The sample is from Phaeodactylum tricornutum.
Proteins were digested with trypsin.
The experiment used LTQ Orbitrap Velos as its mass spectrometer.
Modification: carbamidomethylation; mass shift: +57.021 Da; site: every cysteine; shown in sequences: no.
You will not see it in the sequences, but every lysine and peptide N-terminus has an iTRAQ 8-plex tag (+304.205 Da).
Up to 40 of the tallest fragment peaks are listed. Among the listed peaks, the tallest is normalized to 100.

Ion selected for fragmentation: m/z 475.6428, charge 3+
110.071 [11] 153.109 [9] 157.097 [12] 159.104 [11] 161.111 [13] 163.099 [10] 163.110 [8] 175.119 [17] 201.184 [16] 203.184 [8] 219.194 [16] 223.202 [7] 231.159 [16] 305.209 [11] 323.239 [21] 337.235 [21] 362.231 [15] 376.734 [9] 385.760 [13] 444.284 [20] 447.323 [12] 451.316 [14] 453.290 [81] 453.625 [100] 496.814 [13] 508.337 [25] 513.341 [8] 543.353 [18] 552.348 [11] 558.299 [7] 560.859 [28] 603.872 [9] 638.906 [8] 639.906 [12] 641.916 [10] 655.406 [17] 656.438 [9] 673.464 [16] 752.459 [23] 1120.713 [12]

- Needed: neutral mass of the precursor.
  In daltons, 1423.907, from (m/z − 1.00728) × 3.

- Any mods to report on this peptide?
  No, none to report.

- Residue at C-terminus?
  Lysine (K).

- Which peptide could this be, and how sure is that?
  {"RVIPFGK": 0.99}

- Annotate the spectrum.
  508.337 [y(2)]; 752.459 [y(4)]; 337.235 [b(3)++]; 543.353 [b(2)-NH3]; 655.406 [y(3)]; 673.464 [b(3)]; 231.159 [b(1)++]; 451.316 [y(1)]; 385.760 [b(4)++]; 305.209 [cleaved tag]; 376.734 [y(4)++]; 656.438 [b(3)-NH3]

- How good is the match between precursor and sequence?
  Calculated m/z: 475.6448; error: -4.1 ppm.

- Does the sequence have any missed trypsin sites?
  1 altogether: after R1.